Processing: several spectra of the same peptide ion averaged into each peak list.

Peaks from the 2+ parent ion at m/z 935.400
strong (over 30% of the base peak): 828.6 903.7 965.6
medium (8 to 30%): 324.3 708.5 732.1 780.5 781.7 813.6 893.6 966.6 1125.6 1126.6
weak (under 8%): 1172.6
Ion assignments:
708.5  y6
732.1  y12++
813.6  y13++ +Y
1172.6  y10-NH3
Rank 1: DEYC(+57.02)LC(+57.02)HLATGDM(+15.99)LR
Chance of being right: 60%
Competing matches: -

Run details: Sampled organism(s): Zea mays. The data were collected using HCD fragmentation. Fragment tolerance: 0.5 m/z.